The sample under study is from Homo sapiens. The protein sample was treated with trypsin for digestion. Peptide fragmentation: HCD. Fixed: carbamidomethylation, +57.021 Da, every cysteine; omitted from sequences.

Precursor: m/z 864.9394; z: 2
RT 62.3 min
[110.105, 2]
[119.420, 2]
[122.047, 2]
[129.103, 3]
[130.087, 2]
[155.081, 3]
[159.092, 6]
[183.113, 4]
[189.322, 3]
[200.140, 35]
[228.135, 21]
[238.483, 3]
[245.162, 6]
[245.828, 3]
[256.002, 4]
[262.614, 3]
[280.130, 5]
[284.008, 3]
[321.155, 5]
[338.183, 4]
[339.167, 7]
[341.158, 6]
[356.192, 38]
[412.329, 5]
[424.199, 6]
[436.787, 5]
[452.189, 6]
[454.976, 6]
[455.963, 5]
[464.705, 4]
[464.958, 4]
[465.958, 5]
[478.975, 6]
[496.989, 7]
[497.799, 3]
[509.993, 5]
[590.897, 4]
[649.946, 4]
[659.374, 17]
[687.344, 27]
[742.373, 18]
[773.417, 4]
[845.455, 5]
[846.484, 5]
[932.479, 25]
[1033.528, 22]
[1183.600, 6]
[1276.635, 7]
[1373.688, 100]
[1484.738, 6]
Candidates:
1. NLQPGWTSWGNEVLK (confident, 99%)
Modified residues: none; Theoretical neutral mass: 1727.8631 Da; Mass error: +0.7 ppm; Explained intensity: 71%; Cleavages seen: 7 of 14; Taxon: Homo sapiens; Neutral mass: 1727.864 Da; Order not fixed by the main ion series: N1-L2, G5-W6, G10-K15
Ions assigned: 129.103: y1-18 | 130.087: y1-17 | 155.081: int(PG) | 159.092: W immonium | 200.140: a2 | 228.135: b2 | 338.183: b3-18 | 339.167: b3-17 | 356.192: b3 | 659.374: y6 | 687.344: y12^2+ | 742.373: y13-18^2+ | 845.455: y7 | 932.479: y8 | 1033.528: y9 | 1276.635: y11 | 1373.688: y12 | 1484.738: y13-17